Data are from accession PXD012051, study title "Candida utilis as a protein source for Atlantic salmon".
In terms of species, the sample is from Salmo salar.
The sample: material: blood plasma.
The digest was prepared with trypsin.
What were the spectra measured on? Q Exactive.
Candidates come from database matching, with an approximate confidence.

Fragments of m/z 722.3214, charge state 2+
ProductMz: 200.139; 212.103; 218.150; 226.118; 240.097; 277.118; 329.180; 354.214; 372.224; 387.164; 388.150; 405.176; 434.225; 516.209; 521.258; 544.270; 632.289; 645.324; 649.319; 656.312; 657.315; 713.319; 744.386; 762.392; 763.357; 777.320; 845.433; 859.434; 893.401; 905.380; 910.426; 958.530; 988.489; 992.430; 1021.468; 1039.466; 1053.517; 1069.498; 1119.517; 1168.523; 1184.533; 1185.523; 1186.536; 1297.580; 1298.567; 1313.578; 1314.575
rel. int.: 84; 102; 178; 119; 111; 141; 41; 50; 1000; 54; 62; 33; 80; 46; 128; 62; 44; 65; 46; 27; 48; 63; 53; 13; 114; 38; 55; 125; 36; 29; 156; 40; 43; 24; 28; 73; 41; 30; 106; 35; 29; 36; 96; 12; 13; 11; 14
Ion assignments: 218.150 is y2; 910.426 is y8; 277.118 is internal EF; 521.258 is y5; 763.357 is y7; 240.097 is b2-H2O; 1186.536 is y10; 200.139 is y2-H2O; 434.225 is y4; 1039.466 is y9; 713.319 is parent-H2O^2+; 388.150 is b3-NH3; 387.164 is b3-H2O; 649.319 is y6; 516.209 is b4-H2O; 632.289 is y6-NH3; 329.180 is y3-H2O; 777.320 is b6-H2O; 893.401 is y8-NH3; 1168.523 is y10-H2O; 405.176 is b3; 905.380 is b7-H2O; 1021.468 is y9-H2O; 1298.567 is y11-NH3; 1297.580 is y11-H2O
Rank 1: QEFEFNQSSEAK, probability 0.99
Modifications: none; Molecular formula: C62H90N16O24; Error: -2.2 ppm; Share of listed intensity explained: 45%; Bond coverage: 8 of 11; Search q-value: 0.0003; Organism: Salmo salar; Order not fixed by the main ion series: Q1-E2, S9-E10, A11-K12